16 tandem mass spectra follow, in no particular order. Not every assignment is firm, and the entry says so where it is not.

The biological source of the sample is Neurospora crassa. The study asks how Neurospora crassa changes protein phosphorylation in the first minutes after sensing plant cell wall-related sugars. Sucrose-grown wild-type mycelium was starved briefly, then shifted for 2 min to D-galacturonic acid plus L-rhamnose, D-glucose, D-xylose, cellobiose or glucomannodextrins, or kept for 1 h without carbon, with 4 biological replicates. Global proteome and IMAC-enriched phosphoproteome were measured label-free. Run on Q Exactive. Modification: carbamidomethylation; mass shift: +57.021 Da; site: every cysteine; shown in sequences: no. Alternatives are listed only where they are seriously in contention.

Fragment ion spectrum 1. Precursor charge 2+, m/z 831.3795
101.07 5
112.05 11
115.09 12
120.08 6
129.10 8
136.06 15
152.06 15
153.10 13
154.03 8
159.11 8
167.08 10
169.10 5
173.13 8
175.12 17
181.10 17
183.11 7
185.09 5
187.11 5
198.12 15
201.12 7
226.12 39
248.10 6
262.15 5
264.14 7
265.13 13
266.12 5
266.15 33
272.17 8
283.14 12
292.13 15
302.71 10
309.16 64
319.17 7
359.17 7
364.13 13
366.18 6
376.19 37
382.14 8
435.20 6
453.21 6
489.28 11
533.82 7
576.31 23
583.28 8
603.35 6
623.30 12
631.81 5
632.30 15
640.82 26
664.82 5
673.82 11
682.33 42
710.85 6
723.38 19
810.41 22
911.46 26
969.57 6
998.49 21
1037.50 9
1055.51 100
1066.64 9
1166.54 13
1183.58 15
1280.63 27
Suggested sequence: VTT(ph)PQGSTSFSIGGSR
Confidence: fairly confident
Lower-ranked matches: -
Calculated monoisotopic mass: 1660.7458 Da; Bond coverage: 14 of 15; Neutral mass: 1660.744 Da
Fragment matches:
y1	175.12
y2	262.15
y3	319.17
y4	376.19
y5	489.28
y6	576.31
y7	723.38
y8	810.41
y9	911.46
y10	998.49
y11	1055.51
y12	1183.58
y13	1280.63
y13^2	640.82
b2	201.12
b3	382.14
y4-17	359.17
y11-18	1037.50
y12-17	1166.54
y12-18^2	583.28
y13-18^2	631.81
y13-17^2	632.30
y14-98^2	682.33
b2-18	183.11
b3-18	364.13
a2	173.13
PQ-28 internal	198.12
PQ internal	226.12
PQG internal	283.14
Imm-Q	101.07
Imm-F	120.08

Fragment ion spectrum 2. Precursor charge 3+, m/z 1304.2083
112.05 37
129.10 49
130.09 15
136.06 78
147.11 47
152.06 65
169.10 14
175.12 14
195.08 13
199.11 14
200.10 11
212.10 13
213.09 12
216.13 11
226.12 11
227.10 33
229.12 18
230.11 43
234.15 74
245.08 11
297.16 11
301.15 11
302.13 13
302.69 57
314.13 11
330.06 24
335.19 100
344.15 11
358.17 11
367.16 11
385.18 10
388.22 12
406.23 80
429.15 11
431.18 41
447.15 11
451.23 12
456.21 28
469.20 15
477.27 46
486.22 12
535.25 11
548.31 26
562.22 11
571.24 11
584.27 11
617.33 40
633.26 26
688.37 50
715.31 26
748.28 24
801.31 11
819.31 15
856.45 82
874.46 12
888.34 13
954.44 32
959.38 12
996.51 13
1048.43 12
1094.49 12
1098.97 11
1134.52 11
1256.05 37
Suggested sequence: no confident match
Neutral mass: 3909.603 Da

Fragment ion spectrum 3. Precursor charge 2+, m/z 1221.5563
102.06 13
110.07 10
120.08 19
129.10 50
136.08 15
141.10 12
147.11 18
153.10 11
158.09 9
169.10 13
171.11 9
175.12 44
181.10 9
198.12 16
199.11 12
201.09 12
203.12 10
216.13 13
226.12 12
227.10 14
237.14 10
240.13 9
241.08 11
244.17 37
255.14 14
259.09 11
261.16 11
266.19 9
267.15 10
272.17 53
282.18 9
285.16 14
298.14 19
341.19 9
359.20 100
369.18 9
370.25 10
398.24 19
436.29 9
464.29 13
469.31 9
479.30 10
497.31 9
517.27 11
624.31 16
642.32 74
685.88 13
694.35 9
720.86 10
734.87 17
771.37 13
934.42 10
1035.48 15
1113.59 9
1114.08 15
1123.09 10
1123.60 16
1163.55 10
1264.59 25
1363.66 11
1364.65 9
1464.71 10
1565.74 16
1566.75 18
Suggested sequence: no confident match
Neutral mass: 2441.098 Da

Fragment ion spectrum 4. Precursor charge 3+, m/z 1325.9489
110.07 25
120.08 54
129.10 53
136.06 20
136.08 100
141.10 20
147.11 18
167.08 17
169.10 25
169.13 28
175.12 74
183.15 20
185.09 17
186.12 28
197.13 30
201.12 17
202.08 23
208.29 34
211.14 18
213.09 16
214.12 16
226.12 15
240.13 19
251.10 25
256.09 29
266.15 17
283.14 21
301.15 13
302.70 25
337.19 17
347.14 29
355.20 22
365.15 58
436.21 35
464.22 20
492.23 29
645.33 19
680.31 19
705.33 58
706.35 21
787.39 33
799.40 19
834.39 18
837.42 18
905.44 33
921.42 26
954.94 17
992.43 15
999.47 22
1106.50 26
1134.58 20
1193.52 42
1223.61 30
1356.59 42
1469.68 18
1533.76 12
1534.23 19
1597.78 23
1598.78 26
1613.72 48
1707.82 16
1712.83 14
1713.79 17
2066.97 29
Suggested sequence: none found
Neutral mass: 3974.825 Da

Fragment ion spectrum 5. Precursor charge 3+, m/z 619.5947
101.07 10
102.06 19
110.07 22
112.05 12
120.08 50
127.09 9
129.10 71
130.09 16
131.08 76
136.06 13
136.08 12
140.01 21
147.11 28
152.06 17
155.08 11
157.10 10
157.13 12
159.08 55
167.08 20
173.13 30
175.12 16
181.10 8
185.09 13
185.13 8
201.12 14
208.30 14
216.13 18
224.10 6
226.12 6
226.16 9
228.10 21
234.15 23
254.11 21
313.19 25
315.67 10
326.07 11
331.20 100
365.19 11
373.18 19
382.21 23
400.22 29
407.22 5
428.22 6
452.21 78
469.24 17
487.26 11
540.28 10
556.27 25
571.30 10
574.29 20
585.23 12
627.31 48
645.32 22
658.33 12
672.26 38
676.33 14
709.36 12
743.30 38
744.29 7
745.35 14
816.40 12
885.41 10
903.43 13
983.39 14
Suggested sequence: SAS(ph)PSKFESLASSS(ph)PSK
Confidence: fairly confident
Lower-ranked matches: SASPS(ph)KFESLASSS(ph)PSK - doubtful
Calculated monoisotopic mass: 1855.7642 Da; Bond coverage: 8 of 16; Neutral mass: 1855.762 Da
Fragment matches (best match):
y1	147.11
y2	234.15
y3	331.20
y5	585.23
y6	672.26
y7	743.30
b2	159.08
b3	326.07
y1-18	129.10
y1-17	130.09
y2-18	216.13
y3-18	313.19
y3-18^2	157.10
y4-98	400.22
y5-98	487.26
y6-98	574.29
y7-98	645.32
b3-98	228.10
b6-98	540.28
b8-98	816.40
b9-98	903.43
b9-18	983.39
b9-98^2	452.21
a2	131.08
LA-28 internal	157.13
PS-18 internal	167.08
SL-28 internal	173.13
PS internal	185.09
LA internal	185.13
SL internal	201.12
PSKFES internal	676.33
Imm-E	102.06
Imm-F	120.08
y7+i	744.29

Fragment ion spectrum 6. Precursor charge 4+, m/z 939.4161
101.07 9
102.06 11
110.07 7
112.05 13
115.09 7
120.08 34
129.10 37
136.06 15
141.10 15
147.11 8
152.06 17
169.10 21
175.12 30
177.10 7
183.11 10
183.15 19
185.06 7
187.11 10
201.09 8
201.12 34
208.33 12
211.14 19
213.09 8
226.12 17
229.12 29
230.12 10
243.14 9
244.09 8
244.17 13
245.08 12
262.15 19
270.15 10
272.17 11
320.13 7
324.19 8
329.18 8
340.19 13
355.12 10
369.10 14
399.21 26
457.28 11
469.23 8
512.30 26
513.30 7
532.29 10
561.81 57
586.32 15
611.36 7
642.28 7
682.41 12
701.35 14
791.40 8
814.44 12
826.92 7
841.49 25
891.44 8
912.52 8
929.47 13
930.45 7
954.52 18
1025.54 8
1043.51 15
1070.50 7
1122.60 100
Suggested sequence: unknown
Neutral mass: 3753.635 Da

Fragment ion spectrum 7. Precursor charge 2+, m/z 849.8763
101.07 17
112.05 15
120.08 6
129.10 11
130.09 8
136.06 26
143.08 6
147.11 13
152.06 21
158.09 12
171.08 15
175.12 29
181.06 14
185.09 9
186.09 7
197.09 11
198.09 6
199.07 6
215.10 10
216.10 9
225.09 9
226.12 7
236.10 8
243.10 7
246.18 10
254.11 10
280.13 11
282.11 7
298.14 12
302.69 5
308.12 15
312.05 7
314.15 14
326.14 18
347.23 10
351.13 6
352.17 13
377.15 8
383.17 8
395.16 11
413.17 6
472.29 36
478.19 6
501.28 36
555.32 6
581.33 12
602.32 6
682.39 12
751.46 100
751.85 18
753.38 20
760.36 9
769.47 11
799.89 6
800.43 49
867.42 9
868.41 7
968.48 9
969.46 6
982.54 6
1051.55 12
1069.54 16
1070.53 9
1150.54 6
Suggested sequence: NAQSMSS(ph)LPTTPTQR
Confidence: leaning
Lower-ranked matches: NAQSMS(ph)SLPTTPTQR - doubtful
Neutral mass: 1697.738 Da
Fragment matches (best match):
y1	175.12
y4	501.28
y5	602.32
y7	800.43
b2	186.09
b3	314.15
b4-18	383.17
a2	158.09
Imm-Q	101.07

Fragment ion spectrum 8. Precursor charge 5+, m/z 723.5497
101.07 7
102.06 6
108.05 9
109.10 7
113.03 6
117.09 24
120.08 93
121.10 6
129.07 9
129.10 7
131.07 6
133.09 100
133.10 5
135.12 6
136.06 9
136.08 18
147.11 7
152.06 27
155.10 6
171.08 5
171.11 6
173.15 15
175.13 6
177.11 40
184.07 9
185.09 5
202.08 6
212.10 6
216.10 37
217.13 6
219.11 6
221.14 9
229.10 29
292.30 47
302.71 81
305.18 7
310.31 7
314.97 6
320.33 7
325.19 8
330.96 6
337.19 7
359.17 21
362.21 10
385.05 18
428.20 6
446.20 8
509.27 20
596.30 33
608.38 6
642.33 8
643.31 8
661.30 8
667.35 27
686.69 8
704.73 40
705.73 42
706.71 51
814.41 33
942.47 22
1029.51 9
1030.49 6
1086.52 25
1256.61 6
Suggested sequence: no confident match
Neutral mass: 3612.712 Da

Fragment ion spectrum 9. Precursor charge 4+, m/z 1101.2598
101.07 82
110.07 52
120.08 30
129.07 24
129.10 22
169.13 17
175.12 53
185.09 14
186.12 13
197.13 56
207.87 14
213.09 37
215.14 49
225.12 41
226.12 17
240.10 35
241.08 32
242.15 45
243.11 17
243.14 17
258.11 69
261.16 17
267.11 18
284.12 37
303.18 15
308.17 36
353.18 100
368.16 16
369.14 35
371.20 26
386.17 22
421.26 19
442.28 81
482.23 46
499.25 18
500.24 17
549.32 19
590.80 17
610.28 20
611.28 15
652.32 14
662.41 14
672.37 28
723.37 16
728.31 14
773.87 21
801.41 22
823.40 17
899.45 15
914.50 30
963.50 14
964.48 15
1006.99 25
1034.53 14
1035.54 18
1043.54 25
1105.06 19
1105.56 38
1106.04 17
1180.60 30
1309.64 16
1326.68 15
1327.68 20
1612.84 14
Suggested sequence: unidentified
Neutral mass: 4401.010 Da

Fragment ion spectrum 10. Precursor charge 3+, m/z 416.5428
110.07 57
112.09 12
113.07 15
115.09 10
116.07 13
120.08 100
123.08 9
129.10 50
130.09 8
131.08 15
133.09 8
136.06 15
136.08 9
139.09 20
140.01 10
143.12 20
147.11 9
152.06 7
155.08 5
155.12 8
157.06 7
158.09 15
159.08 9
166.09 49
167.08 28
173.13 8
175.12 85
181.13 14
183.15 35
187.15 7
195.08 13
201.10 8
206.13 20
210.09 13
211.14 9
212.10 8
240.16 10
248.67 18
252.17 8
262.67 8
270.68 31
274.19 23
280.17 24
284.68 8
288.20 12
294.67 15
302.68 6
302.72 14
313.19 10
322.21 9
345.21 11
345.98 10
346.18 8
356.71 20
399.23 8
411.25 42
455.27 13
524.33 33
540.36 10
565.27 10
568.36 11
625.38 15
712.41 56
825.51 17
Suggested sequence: ASS(ph)PLSTLHVR
Confidence: fairly confident
Lower-ranked matches: AS(ph)SPLSTLHVR - doubtful
Calculated monoisotopic mass: 1246.6071 Da; Bond coverage: 7 of 10; Neutral mass: 1246.607 Da
Fragment matches (best match):
y1	175.12
y2	274.19
y3	411.25
y3^2	206.13
y4	524.33
y4^2	262.67
y5	625.38
y5^2	313.19
y6	712.41
y6^2	356.71
b2	159.08
y1-17	158.09
a2	131.08
Imm-H	110.07
Imm-R-17	112.09

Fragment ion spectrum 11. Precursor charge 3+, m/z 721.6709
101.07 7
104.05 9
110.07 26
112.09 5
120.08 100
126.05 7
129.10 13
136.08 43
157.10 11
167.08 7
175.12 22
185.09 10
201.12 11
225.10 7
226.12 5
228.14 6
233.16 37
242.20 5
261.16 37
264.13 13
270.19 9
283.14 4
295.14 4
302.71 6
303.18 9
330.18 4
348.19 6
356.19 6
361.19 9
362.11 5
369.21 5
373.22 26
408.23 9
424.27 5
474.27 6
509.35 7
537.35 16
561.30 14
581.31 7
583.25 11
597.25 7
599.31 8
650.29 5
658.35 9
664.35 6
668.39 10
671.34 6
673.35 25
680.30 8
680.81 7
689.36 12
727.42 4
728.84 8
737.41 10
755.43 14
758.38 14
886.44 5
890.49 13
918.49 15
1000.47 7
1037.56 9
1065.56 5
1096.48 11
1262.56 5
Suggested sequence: RLPGIMSYFNQS(ph)GASTPTR
Confidence: confident
Lower-ranked matches: -
Calculated monoisotopic mass: 2161.9980 Da; Bond coverage: 12 of 18; Neutral mass: 2161.991 Da
Fragment matches:
y1	175.12
y3	373.22
y4	474.27
y5	561.30
y7	689.36
b2	270.19
b4	424.27
b5	537.35
b6	668.39
b7	755.43
b8	918.49
b9	1065.56
y3-17	356.19
y8-98	758.38
y9-98	886.44
y10-98	1000.47
b7-18	737.41
b7-18^2	369.21
a2	242.20
a5	509.35
a7	727.42
a8	890.49
a9	1037.56
Imm-Q	101.07
Imm-M	104.05
Imm-R-17	112.09
Imm-F	120.08
Imm-Y	136.08

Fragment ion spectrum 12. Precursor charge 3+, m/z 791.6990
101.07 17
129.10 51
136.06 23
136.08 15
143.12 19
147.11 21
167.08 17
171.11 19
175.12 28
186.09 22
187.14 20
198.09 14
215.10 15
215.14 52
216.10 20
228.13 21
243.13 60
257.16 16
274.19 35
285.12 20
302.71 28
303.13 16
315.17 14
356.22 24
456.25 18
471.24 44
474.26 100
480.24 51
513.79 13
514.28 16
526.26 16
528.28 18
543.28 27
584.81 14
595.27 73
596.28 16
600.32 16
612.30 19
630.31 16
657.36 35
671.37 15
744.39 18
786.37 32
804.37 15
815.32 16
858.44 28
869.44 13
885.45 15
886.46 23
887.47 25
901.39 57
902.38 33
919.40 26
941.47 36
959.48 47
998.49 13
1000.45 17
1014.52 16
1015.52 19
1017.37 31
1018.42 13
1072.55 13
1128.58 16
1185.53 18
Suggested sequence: KADQTLSNTLGGAVDSSSS(ph)PTEK
Confidence: fairly confident
Lower-ranked matches: -
Calculated monoisotopic mass: 2372.0744 Da; Bond coverage: 10 of 22; Neutral mass: 2372.075 Da
Fragment matches:
y1	147.11
y4	474.26
y7	815.32
y9	1017.37
b3	315.17
b6	657.36
b7	744.39
b8	858.44
b9	959.48
b9^2	480.24
b10	1072.55
y1-18	129.10
y4-18	456.25
y5-98	543.28
y6-98	630.31
y8-98	804.37
y9-98	919.40
b5-18	526.26
b9-18	941.47
b9-18^2	471.24
b10-17^2	528.28
b12-18^2	584.81
GGA internal	186.09
LGG internal	228.13
SNT-18 internal	285.12
SNT internal	303.13
Imm-Q	101.07

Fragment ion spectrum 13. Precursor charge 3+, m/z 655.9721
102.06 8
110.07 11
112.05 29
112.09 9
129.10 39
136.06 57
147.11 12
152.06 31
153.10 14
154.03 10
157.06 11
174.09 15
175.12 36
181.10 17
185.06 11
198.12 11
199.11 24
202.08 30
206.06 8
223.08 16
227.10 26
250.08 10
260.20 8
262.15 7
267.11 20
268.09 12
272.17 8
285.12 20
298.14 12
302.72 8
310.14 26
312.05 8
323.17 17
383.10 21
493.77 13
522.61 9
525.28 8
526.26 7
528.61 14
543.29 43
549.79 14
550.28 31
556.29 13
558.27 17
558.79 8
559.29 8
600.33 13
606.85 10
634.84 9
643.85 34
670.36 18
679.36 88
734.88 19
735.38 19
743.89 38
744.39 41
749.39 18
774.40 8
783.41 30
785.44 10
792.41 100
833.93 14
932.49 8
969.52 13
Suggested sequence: NST(ph)PEASNVSSLRPPSSR
Confidence: confident
Lower-ranked matches: -
Calculated monoisotopic mass: 1964.8953 Da; Bond coverage: 10 of 17; Neutral mass: 1964.894 Da
Fragment matches:
y1	175.12
y2	262.15
y5	543.29
y9^2	493.77
y11^2	600.33
y12^2	643.85
y13^2	679.36
y14^2	743.89
y15^2	792.41
y15^3	528.61
b2	202.08
b3	383.10
y5-18	525.28
y5-17	526.26
y9-17	969.52
y12-18^2	634.84
y13-18^2	670.36
y14-18^2	734.88
y15-18^2	783.41
y16-98^2	833.93
b2-17	185.06
b3-98	285.12
a2	174.09
PE-28 internal	199.11
PE internal	227.10
PEA internal	298.14
Imm-E	102.06
Imm-R-17	112.09
y14-18^2+i	735.38
y14^2+i	744.39

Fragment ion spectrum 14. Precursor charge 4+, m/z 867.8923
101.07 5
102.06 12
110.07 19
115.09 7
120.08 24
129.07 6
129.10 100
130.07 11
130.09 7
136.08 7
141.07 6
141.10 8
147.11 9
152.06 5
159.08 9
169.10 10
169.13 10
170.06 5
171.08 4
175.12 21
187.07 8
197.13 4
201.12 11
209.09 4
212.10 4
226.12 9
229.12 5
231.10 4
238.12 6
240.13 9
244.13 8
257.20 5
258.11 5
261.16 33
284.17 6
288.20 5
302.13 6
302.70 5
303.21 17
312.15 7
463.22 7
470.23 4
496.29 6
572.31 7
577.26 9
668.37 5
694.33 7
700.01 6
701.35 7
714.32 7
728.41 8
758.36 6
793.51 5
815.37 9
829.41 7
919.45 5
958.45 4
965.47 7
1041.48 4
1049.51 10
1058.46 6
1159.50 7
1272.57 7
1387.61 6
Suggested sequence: no peptide assigned
Neutral mass: 3467.540 Da

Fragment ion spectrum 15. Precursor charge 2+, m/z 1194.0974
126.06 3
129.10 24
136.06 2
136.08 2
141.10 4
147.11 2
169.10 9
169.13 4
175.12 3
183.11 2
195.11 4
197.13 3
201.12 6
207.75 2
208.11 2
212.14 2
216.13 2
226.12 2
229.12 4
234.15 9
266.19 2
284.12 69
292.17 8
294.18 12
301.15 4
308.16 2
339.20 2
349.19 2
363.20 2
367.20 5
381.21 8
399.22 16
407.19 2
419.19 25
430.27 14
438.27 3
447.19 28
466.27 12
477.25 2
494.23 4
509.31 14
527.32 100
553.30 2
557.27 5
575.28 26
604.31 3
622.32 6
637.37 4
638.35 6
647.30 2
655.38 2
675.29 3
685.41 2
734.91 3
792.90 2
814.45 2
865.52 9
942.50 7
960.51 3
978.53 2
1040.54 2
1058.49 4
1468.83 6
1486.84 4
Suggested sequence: not identified
Neutral mass: 2386.180 Da

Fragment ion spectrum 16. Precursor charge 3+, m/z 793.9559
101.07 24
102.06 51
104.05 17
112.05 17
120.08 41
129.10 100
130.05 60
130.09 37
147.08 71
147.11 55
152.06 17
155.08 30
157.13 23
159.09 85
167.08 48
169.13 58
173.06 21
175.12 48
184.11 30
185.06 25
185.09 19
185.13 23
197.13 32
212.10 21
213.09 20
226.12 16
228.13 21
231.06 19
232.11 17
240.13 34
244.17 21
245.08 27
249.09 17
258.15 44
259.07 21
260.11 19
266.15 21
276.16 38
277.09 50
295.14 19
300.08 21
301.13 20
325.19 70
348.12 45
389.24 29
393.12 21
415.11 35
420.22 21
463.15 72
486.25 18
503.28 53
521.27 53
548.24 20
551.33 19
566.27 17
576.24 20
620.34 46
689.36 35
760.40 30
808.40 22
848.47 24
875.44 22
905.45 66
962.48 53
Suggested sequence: M(ox)EADIDS(ph)DDEGDDDAWNLEK selected as M+1
Confidence: confident
Lower-ranked matches: -
Calculated monoisotopic mass: 2377.8417 Da; Bond coverage: 11 of 19; Neutral mass: 2378.846 Da (M+1 peak)
Fragment matches:
y1	147.11
y2	276.16
y3	389.24
y4	503.28
y5	689.36
y6	760.40
y7	875.44
b2	277.09
b3	348.12
b4	463.15
b5	576.24
y1-18	129.10
y1-17	130.09
y2-18	258.15
y4-17	486.25
b2-64	213.09
b2-18	259.07
a2	249.09
a5	548.24
Imm-E	102.06
Imm-M	104.05
Imm-W	159.09